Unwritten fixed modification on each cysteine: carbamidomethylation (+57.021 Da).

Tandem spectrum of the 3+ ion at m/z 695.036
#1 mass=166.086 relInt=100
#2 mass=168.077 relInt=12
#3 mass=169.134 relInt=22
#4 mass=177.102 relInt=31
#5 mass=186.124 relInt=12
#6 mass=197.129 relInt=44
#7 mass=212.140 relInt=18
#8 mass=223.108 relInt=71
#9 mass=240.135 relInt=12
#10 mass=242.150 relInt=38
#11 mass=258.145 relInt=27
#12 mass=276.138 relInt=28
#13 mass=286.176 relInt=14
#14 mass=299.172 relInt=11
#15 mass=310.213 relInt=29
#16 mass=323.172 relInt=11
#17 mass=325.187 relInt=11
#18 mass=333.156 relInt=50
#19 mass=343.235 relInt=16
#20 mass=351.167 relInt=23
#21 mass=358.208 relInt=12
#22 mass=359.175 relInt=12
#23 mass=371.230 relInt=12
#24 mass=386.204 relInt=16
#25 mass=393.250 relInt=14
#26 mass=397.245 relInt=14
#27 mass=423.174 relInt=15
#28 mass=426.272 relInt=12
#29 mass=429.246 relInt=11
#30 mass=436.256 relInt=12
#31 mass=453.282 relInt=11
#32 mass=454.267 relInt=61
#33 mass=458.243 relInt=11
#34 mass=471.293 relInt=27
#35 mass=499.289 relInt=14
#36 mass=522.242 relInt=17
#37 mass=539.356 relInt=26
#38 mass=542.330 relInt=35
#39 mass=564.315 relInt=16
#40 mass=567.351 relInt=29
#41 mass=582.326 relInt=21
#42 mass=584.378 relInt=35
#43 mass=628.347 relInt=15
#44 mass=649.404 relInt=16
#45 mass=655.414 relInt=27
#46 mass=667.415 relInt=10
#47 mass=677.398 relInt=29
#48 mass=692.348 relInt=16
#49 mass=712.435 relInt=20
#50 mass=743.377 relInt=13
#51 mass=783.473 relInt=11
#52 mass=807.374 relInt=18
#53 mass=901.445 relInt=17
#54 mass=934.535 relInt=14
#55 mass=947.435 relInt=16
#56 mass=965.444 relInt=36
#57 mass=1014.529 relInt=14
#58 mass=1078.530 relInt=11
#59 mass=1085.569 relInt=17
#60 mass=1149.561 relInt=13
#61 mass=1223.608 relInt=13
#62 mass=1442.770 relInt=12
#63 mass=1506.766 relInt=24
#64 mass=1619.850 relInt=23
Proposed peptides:
1. M[+15.9949]KM[+15.9949]VGLDTGLAGKTAIIQGF	99%
Mods: oxidation on M1 and oxidation on M3
Intensity explained: 49%
Backbone bonds with an ion: 13 of 19
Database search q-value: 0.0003
Taxon: Caenorhabditis elegans
Observed mass: 2082.086 Da
Order taken from the database: M1-K2, G5-L6, T8-G9, G12-A15
Assigned peaks:
#1 mass=166.086 relInt=100 label=y1
#2 mass=168.077 relInt=12 label=unassigned
#3 mass=169.134 relInt=22 label=unassigned
#4 mass=177.102 relInt=31 label=unassigned
#5 mass=186.124 relInt=12 label=unassigned
#6 mass=197.129 relInt=44 label=unassigned
#7 mass=212.140 relInt=18 label=b2-CH4SO
#8 mass=223.108 relInt=71 label=y2
#9 mass=240.135 relInt=12 label=unassigned
#10 mass=242.150 relInt=38 label=internal GLA
#11 mass=258.145 relInt=27 label=unassigned
#12 mass=276.138 relInt=28 label=b2
#13 mass=286.176 relInt=14 label=internal TAI
#14 mass=299.172 relInt=11 label=internal IQG
#15 mass=310.213 relInt=29 label=unassigned
#16 mass=323.172 relInt=11 label=unassigned
#17 mass=325.187 relInt=11 label=unassigned
#18 mass=333.156 relInt=50 label=y3-H2O
#19 mass=343.235 relInt=16 label=unassigned
#20 mass=351.167 relInt=23 label=y3
#21 mass=358.208 relInt=12 label=internal AGKT
#22 mass=359.175 relInt=12 label=b3-CH4SO
#23 mass=371.230 relInt=12 label=unassigned
#24 mass=386.204 relInt=16 label=unassigned
#25 mass=393.250 relInt=14 label=unassigned
#26 mass=397.245 relInt=14 label=unassigned
#27 mass=423.174 relInt=15 label=b3
#28 mass=426.272 relInt=12 label=internal AIIQ
#29 mass=429.246 relInt=11 label=unassigned
#30 mass=436.256 relInt=12 label=unassigned
#31 mass=453.282 relInt=11 label=unassigned
#32 mass=454.267 relInt=61 label=unassigned
#33 mass=458.243 relInt=11 label=b4-CH4SO
#34 mass=471.293 relInt=27 label=unassigned
#35 mass=499.289 relInt=14 label=unassigned
#36 mass=522.242 relInt=17 label=b4
#37 mass=539.356 relInt=26 label=unassigned
#38 mass=542.330 relInt=35 label=unassigned
#39 mass=564.315 relInt=16 label=unassigned
#40 mass=567.351 relInt=29 label=unassigned
#41 mass=582.326 relInt=21 label=unassigned
#42 mass=584.378 relInt=35 label=unassigned
#43 mass=628.347 relInt=15 label=b6-CH4SO
#44 mass=649.404 relInt=16 label=unassigned
#45 mass=655.414 relInt=27 label=unassigned
#46 mass=667.415 relInt=10 label=unassigned
#47 mass=677.398 relInt=29 label=unassigned
#48 mass=692.348 relInt=16 label=b6
#49 mass=712.435 relInt=20 label=unassigned
#50 mass=743.377 relInt=13 label=b7-CH4SO
#51 mass=783.473 relInt=11 label=unassigned
#52 mass=807.374 relInt=18 label=b7
#53 mass=901.445 relInt=17 label=b9-CH4SO
#54 mass=934.535 relInt=14 label=y9
#55 mass=947.435 relInt=16 label=b9-H2O
#56 mass=965.444 relInt=36 label=b9
#57 mass=1014.529 relInt=14 label=b10-CH4SO
#58 mass=1078.530 relInt=11 label=b10
#59 mass=1085.569 relInt=17 label=b11-CH4SO
#60 mass=1149.561 relInt=13 label=b11
#61 mass=1223.608 relInt=13 label=unassigned
#62 mass=1442.770 relInt=12 label=b15-CH4SO
#63 mass=1506.766 relInt=24 label=b15
#64 mass=1619.850 relInt=23 label=b16

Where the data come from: The origin of the sample is Caenorhabditis elegans. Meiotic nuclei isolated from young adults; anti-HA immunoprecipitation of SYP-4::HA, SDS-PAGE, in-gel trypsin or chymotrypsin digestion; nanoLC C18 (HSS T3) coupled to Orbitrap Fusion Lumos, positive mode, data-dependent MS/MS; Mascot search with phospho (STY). Recorded for this sample: strain: syp-4::ha(ie29); gfp::cosa-1(meIs8); genotype: HA-tagged SYP-4, GFP-tagged COSA-1; material: meiotic nuclei from germline; time: young adult (48 hours after L1); medium: peptone-enriched nematode growth medium with E. coli OP50; treatment: bait: anti-HA antibody (SYP-4::HA); extract: anti-HA immunoprecipitation, in-gel digestion. The digest was prepared with chymotrypsin.